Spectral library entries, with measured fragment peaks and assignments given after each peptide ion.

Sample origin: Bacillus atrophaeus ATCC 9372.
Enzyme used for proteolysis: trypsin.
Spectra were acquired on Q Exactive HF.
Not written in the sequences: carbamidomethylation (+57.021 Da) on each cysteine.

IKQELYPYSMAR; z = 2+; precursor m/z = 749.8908
110.072:90,
129.102:999,
136.076:71 immonium Y,
175.120:110 y1,
191.966:68,
242.186:179 b2,
352.573:75,
370.246:180 b3,
371.191:104 internal QEL,
401.288:62,
499.287:135 b4,
612.370:88 b5,
620.291:108 y10-H2O++,
662.357:102,
692.874:82,
693.351:158 y11++,
724.345:789 y6,
775.434:99 b6,
822.353:81,
887.403:491 y7,
1000.487:327 y8,
1129.538:430 y9,
1130.525:249,
1240.567:163 y10-NH3,
1257.591:620 y10
Conf.: confident, 99%

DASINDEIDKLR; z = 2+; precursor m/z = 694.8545
101.071:149,
102.055:182 immonium E,
110.071:103,
116.332:82,
120.081:394,
129.066:120,
129.102:602,
136.076:851,
138.055:117,
143.117:79,
145.097:92,
147.076:248,
147.113:216,
159.077:249 a2,
173.129:277 internal SI-CO,
175.070:110,
175.119:262 y1,
183.112:117 internal SI-H2O,
187.071:384 b2,
187.142:114,
200.139:309 internal IN-CO,
201.124:138 internal SI,
215.140:86,
219.148:126,
223.108:113,
228.134:153 internal IN,
230.150:111,
235.109:132,
256.092:373 b3-H2O,
274.102:576 b3,
274.185:133,
310.177:140,
318.166:120,
320.126:105,
341.184:96,
359.194:113,
369.175:145 b4-H2O,
374.627:77,
375.203:161,
416.298:267 y3,
441.820:85,
501.760:213 y8++,
502.271:115,
531.324:106 y4,
538.273:227,
558.303:229 y9++,
601.821:336 y10++,
635.322:927,
637.336:130 y11++,
644.406:129 y5,
646.841:88,
686.332:162 p-NH3++,
742.381:102,
747.359:109,
773.451:206 y6,
807.419:125,
875.394:138,
888.477:289 y7,
928.972:384,
985.496:447 y8-NH3,
1002.520:999 y8,
1115.602:179 y9,
1202.640:177 y10
Conf.: confident, 99%

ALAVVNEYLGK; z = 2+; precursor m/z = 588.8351
84.081:45 immonium K-NH3,
86.097:447 immonium L/I,
113.471:14,
120.081:16,
129.102:63 y1-H2O,
130.085:16 y1-NH3,
136.076:33 immonium Y,
142.810:14,
143.117:232 internal AV-CO,
147.113:36 y1,
157.133:999 a2,
171.112:118 internal AV,
171.149:34 internal VV-CO,
185.128:846 b2,
195.113:20,
199.144:29 internal VV,
199.179:15,
201.123:16,
204.134:165 y2,
211.143:46,
214.117:29 internal VN,
225.162:15,
244.092:60 internal NE,
256.134:29,
256.165:583 b3,
270.180:26 internal AVV,
284.195:39 internal LAV,
303.467:22,
310.214:25,
317.218:121 y3,
327.238:113 a4,
343.161:60 internal VNE,
355.232:91 b4,
379.156:15,
388.181:17,
407.153:121 internal NEY,
442.230:23 internal VVNE,
480.281:144 y4,
489.194:22,
506.222:52 internal VNEY,
510.278:15,
513.265:25,
520.240:41 internal NEYL,
558.306:23,
560.244:14,
577.266:17,
591.306:26 y5-H2O,
602.284:16,
605.291:24,
609.319:84 y5,
619.307:40,
631.304:14,
659.299:14,
676.327:38,
690.346:20,
706.339:44 y6-NH3,
723.365:330 y6,
772.379:16,
804.430:15 y7-H2O,
805.397:21,
822.432:569 y7,
921.500:242 y8,
992.322:25,
992.539:387 y9
Conf.: confident, 99%